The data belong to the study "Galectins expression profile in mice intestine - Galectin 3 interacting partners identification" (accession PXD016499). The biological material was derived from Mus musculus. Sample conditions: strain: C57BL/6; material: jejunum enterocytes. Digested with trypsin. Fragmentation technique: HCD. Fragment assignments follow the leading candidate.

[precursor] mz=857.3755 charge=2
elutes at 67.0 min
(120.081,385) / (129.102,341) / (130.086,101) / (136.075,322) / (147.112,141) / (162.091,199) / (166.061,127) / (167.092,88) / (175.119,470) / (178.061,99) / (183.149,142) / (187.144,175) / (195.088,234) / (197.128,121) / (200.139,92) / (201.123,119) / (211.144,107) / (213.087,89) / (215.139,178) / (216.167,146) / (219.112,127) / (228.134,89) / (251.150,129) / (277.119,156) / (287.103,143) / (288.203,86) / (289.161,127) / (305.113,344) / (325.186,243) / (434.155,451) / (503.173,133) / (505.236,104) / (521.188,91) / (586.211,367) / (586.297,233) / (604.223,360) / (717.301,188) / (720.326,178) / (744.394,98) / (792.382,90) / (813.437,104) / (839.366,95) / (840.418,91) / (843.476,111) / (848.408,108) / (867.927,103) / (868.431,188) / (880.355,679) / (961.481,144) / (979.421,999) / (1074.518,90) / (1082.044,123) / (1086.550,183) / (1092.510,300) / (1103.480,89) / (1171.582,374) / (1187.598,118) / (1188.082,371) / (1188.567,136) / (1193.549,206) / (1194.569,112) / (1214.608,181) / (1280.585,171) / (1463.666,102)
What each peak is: 175.119 is y1 +R, 289.161 is y3 +GG, 505.236 is y5 +SE, 720.326 is y7 +NT, 880.355 is y8 +C(cam), 979.421 is y9 +V, 1092.510 is y10 +I, 1193.549 is y11 +T, 1280.585 is y12 +S, 305.113 is b2 +(ac)-FD, 434.155 is b3 +E, 521.188 is b4 +S, 287.103 is b2-H2O, 503.173 is b4-H2O, 604.223 is b5-H2O, 717.301 is b6-H2O, 162.091 is a1, 277.119 is a2, 187.144 is int(TI-CO), 197.128 is int(TI-H2O), 215.139 is int(TI), 120.081 is F immonium
Proposed sequence: (ac)-FDESTIVC(cam)NTSEGGR (fairly high, 85%)
Modified residues: acetylation on the N-terminus and carbamidomethylation on C8 | Formula: C69H108N20O29S | Calculated monoisotopic mass: 1712.7312 Da | Backbone bonds with an ion: 10 of 14 | Protein match: Galectin-2 (Lgals2, Q9CQW5) | Position in protein: 50-64 | Taxon: Mus musculus | Measured neutral mass: 1712.736 Da | Stretches of unproven order: F1-D2, N9-T10, S11-E12